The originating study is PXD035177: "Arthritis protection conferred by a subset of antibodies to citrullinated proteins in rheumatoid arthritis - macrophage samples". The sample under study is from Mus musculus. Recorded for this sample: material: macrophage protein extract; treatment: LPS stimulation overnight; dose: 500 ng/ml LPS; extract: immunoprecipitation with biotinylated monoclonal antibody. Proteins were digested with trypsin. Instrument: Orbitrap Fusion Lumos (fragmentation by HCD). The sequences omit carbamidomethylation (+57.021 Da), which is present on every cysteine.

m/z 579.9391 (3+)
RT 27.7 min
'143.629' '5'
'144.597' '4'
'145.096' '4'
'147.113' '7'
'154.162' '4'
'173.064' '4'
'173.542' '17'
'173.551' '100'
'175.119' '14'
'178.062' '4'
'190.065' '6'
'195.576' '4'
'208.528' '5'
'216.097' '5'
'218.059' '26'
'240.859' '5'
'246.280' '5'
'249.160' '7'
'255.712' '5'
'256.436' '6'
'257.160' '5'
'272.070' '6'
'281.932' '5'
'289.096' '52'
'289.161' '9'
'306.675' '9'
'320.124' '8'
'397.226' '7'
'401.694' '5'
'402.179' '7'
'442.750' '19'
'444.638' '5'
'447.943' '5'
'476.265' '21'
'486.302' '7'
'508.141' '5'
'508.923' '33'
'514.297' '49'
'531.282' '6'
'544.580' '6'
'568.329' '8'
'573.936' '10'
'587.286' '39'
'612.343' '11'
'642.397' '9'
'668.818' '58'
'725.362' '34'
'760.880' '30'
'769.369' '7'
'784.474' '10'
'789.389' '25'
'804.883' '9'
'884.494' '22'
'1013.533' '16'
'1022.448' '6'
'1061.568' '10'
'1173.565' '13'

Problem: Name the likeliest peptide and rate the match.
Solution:
1. CGALYCEGGQKPLER (confident)

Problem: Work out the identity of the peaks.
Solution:
175.119: y1
190.065: a2
218.059: b2
257.160: int QK
289.096: b3
402.179: b4
442.750: y8^2
514.297: y4
573.936: precursor-H2O^3
587.286: y10^2
642.397: y5
668.818: y11^2
725.362: y12^2
760.880: y13^2
789.389: y14^2
884.494: y8
1013.533: y9
1173.565: y10

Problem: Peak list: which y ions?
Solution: y1, y4, y5, y8, y9, y10, y11, y12, y13 and y14.